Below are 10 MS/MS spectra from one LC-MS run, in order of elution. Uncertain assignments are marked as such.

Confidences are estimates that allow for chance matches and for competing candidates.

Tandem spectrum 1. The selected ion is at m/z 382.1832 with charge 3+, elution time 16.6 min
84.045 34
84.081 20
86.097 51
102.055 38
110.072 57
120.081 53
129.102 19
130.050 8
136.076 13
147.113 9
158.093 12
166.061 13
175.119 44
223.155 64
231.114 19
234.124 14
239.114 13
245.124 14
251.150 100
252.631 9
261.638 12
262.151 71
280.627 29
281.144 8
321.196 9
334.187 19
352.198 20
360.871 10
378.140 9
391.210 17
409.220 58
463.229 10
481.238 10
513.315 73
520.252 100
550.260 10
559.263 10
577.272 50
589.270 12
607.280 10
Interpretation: [+42.0106]-SQIQGGAC[+57.0215]GPK - possible; alternatively ASKGTGM[+15.9949]SFSR - unlikely
Another sequence also explains some of the peaks.
Peak identities (best match):
* 147.113 = y1+
* 231.114 = y4++
* 589.270 = y6+
* 130.050 = b1+
* 129.102 = y1-H2O+
* 481.238 = b4-H2O+
* 102.055 = a1+
* 84.045 = imm(Q-NH3)
* 84.081 = imm(K-NH3)
* 86.097 = imm(L/I)

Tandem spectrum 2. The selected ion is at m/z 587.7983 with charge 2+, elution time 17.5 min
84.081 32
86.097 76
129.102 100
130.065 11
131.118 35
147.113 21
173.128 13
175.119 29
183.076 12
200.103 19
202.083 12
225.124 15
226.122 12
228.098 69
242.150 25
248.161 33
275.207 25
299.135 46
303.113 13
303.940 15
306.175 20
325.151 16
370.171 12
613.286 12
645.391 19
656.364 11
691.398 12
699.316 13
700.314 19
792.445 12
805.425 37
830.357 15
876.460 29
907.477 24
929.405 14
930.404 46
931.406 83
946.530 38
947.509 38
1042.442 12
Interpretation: SPNAC[+57.0215]RRTGR - probable
Mods: carbamidomethylation on C5
Molecular formula: C44H79N21O15S
Backbone bonds with an ion: 4 of 9
Residues whose order the peaks leave open: S1-N3, R6-G9
Peak identities:
* 175.119 = y1+
* 645.391 = y5+
* 805.425 = y6+
* 876.460 = y7+
* 299.135 = b3+
* 370.171 = b4+

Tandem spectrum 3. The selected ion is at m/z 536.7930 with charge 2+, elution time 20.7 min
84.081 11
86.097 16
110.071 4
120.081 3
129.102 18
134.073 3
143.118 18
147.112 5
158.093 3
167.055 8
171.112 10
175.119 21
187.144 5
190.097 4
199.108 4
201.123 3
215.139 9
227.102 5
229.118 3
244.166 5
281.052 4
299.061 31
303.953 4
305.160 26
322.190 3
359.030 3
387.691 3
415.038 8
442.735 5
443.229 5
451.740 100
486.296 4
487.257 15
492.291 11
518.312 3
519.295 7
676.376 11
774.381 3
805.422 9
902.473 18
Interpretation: VAPEERFPK - confident
Mods: none
Molecular formula: C49H77N13O14
Backbone bonds with an ion: 6 of 8
Residues whose order the peaks leave open: E5-F7
Peak identities:
* 147.112 = y1+
* 244.166 = y2+
* 676.376 = y5+
* 805.422 = y6+
* 902.473 = y7+
* 451.740 = y7++
* 487.257 = y8++
* 171.112 = b2+
* 129.102 = y1-H2O+
* 442.735 = y7-H2O++
* 443.229 = y7-NH3++
* 143.118 = a2+
* 199.108 = PE-CO internal
* 227.102 = PE internal
* 84.081 = imm(K-NH3)
* 120.081 = imm(F)

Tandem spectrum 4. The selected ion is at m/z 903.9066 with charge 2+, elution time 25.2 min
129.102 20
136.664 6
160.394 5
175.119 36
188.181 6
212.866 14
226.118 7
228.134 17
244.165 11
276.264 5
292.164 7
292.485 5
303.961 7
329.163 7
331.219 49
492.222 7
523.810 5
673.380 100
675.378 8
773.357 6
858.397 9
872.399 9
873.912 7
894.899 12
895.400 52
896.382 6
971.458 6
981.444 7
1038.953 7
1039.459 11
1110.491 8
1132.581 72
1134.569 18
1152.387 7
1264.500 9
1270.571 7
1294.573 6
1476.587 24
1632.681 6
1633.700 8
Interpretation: C[+57.0215]TSFALESC[+57.0215]AHPDRR - probable
Mods: carbamidomethylation on C1 and carbamidomethylation on C9
Molecular formula: C73H115N25O25S2
Backbone bonds with an ion: 5 of 14
Residues whose order the peaks leave open: C1-T2, S3-S8, C9-H11, P12-D13
Peak identities:
* 175.119 = y1+
* 331.219 = y2+
* 773.357 = y13++
* 896.382 = b8+
* 1264.500 = b11+
* 1476.587 = b13+
* 1632.681 = b14+
* 981.444 = y8-NH3+
* 1110.491 = y9-NH3+
* 1294.573 = y11-NH3+
* 894.899 = parent-H2O++
* 895.400 = parent-NH3++

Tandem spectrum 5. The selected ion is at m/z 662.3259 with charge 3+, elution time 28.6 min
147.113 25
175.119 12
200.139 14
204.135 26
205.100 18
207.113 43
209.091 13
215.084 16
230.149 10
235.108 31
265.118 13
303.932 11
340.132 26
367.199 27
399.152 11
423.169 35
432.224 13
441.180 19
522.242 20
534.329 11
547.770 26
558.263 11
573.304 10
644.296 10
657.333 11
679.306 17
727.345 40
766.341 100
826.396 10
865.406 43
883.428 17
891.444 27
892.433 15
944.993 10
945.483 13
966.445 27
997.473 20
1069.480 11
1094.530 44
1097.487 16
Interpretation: AYVKEHYPNGVC[+57.0215]TVYGK - confident
Mods: carbamidomethylation on C12
Molecular formula: C90H133N23O26S
Backbone bonds with an ion: 9 of 16
Residues whose order the peaks leave open: A1-Y2, K4-Y7, G10-V11, C12-V14
Peak identities:
* 147.113 = y1+
* 204.135 = y2+
* 367.199 = y3+
* 727.345 = y6+
* 883.428 = y8+
* 997.473 = y9+
* 1094.530 = y10+
* 547.770 = y10++
* 826.396 = y14++
* 235.108 = b2+
* 891.444 = b7+
* 573.304 = b5-H2O+
* 207.113 = a2+
Looks chimeric with: EPMTVSSDQMAK (2+), giving b5+ 558.263, y6+ 679.306, y7+ 766.341, y8+ 865.406

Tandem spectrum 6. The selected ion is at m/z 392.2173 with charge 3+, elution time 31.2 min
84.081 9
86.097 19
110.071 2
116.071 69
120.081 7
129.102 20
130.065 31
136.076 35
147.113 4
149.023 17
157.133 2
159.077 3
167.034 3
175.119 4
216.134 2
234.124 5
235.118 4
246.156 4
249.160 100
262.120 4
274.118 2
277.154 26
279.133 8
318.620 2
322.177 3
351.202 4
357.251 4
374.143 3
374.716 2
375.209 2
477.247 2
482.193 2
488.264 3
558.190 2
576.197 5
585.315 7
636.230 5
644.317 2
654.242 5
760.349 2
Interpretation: SKNFLPHFGK - probable
Mods: none
Molecular formula: C56H83N15O13
Backbone bonds with an ion: 6 of 9
Residues whose order the peaks leave open: S1-K2, N3-F4, F8-G9
Peak identities:
* 147.113 = y1+
* 351.202 = y3+
* 488.264 = y4+
* 585.315 = y5+
* 216.134 = b2+
* 477.247 = b4+
* 129.102 = y1-H2O+
* 84.081 = imm(K-NH3)
* 86.097 = imm(L/I)
* 110.071 = imm(H)
* 120.081 = imm(F)

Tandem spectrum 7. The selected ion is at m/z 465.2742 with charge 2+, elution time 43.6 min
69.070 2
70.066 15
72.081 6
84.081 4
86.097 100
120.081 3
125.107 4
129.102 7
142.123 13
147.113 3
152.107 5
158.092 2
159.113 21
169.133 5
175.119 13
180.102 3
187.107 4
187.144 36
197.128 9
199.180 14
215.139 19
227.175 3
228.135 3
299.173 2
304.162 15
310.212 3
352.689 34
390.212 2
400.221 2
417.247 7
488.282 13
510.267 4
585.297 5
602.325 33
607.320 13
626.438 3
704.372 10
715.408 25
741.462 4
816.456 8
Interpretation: LTINALER - confident
Mods: none
Molecular formula: C40H72N12O13
Backbone bonds with an ion: 7 of 7
Residues whose order the peaks leave open: none
Peak identities:
* 175.119 = y1+
* 304.162 = y2+
* 417.247 = y3+
* 488.282 = y4+
* 602.325 = y5+
* 715.408 = y6+
* 816.456 = y7+
* 215.139 = b2+
* 158.092 = y1-NH3+
* 400.221 = y3-NH3+
* 585.297 = y5-NH3+
* 197.128 = b2-H2O+
* 310.212 = b3-H2O+
* 187.144 = a2+
* 228.135 = IN internal
* 299.173 = INA internal
* 86.097 = imm(L/I)

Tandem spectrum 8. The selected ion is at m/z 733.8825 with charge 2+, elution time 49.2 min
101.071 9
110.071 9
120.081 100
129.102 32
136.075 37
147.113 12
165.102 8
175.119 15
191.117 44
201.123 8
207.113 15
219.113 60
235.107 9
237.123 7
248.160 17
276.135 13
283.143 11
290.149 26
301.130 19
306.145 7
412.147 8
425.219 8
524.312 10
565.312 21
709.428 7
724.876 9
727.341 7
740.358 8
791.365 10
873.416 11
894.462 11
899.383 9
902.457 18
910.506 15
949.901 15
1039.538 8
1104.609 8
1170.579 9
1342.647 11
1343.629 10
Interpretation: LSRTDLTDYLNR - probable
Mods: none
Molecular formula: C62H103N19O22
Backbone bonds with an ion: 4 of 11
Residues whose order the peaks leave open: L1-S2, R3-D5, L6-D8, Y9-N11
Peak identities:
* 175.119 = y1+
* 565.312 = y4+
* 894.462 = y7+
* 201.123 = b2+
* 902.457 = b8+
* 724.876 = parent-H2O++
* 136.075 = imm(Y)
Looks chimeric with: FAAYFQQGDMESNGKYITK (3+), giving y1+ 147.113, b2+ 219.113, y2+ 248.160, b3+ 290.149, y6+ 709.428, y9+ 1039.538, y10+ 1170.579

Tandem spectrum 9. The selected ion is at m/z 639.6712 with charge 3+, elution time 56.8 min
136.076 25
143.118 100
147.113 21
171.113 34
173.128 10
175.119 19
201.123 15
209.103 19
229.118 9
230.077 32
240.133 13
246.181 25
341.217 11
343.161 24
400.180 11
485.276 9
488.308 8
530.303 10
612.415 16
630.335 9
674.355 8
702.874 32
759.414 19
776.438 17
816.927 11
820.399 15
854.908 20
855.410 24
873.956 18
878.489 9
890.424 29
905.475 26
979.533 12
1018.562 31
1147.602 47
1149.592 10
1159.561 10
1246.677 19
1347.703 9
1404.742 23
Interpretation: AVNDLGTVEIEC[+57.0215]KLEVK - confident
Mods: carbamidomethylation on C12
Molecular formula: C82H141N21O29S
Backbone bonds with an ion: 13 of 16
Residues whose order the peaks leave open: A1-V2, C12-K13, L14-E15
Peak identities:
* 147.113 = y1+
* 246.181 = y2+
* 488.308 = y4+
* 776.438 = y6+
* 905.475 = y7+
* 1018.562 = y8+
* 1147.602 = y9+
* 1246.677 = y10+
* 1347.703 = y11+
* 674.355 = y11++
* 1404.742 = y12+
* 702.874 = y12++
* 759.414 = y13++
* 816.927 = y14++
* 873.956 = y15++
* 171.113 = b2+
* 400.180 = b4+
* 143.118 = a2+
* 173.128 = TV-CO internal
* 201.123 = TV internal
* 229.118 = DL internal
* 230.077 = ND internal
* 343.161 = NDL internal

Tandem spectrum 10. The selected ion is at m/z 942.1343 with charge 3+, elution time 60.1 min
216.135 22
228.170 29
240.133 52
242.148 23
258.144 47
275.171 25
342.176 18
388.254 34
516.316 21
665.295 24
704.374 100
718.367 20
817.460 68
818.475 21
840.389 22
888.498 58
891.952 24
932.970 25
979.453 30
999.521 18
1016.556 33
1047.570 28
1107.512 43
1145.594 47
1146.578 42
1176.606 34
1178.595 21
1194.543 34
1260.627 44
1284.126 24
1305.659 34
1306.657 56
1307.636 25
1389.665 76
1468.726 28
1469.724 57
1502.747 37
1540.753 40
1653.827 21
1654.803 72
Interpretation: KEFEMSNLQSKIEDEQALGMQLQK - confident
Mods: none
Molecular formula: C120H198N32O42S2
Backbone bonds with an ion: 16 of 23
Residues whose order the peaks leave open: K1-E2, F3-M5, S6-L8, G19-M20, Q23-K24
Peak identities:
* 275.171 = y2+
* 388.254 = y3+
* 516.316 = y4+
* 704.374 = y6+
* 817.460 = y7+
* 888.498 = y8+
* 1016.556 = y9+
* 1145.594 = y10+
* 1260.627 = y11+
* 1389.665 = y12+
* 1502.747 = y13+
* 1284.126 = y22++
* 258.144 = b2+
* 665.295 = b5+
* 979.453 = b8+
* 1107.512 = b9+
* 1194.543 = b10+
* 718.367 = b12++
* 999.521 = y9-NH3+
* 240.133 = b2-H2O+
* 216.135 = SK internal
* 242.148 = LQ internal

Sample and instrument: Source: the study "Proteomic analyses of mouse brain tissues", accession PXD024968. The sample material stems from Mus musculus. The proteins were cleaved with trypsin. MS instrument: Q Exactive HF | fragmentation: HCD.